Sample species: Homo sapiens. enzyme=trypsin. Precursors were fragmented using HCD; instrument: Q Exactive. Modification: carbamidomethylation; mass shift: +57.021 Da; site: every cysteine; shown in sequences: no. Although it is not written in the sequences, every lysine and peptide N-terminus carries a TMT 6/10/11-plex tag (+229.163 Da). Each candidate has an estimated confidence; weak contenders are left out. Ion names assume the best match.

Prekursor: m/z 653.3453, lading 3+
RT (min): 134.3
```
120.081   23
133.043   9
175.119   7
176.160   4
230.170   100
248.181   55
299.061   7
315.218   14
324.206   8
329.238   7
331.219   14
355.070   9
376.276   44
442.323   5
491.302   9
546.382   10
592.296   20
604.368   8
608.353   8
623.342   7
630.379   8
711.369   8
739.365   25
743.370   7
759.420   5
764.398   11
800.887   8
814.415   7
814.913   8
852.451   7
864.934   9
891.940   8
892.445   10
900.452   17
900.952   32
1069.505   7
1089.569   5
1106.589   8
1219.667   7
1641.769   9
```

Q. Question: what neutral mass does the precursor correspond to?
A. With 1.00728 as the proton mass, (m/z − 1.00728) × 3 = 1957.014 Da.

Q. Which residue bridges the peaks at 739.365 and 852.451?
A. The gap is 113.086, which matches leucine or isoleucine (L/I), residue mass 113.084.

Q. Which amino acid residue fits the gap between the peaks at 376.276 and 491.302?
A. A difference of 115.026 is observed; it matches aspartate (D), residue mass 115.027.

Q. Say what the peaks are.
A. y(1) +K at 376.276; y(2) +D at 491.302; y(3)++ +R at 324.206; y(7) at 1106.589; y(8) +I at 1219.667; y(11)++ +TCF at 814.415; b(1) +T at 331.219; b(3) +TC at 592.296; b(4) +F at 739.365; b(5) +I at 852.451; b(7) +CG at 1069.505; y(3)-NH3 at 630.379; y(4)-NH3 at 759.420; y(7)-NH3 at 1089.569; a(4) at 711.369; Imm-F at 120.081; Imm-C(cam) at 133.043; intact tag at 230.170; y(11)++ isotope at 814.913

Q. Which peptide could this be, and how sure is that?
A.
1. TTCFICGLERDK: high

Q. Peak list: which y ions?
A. y1, y2, y3, y7, y8 and y11.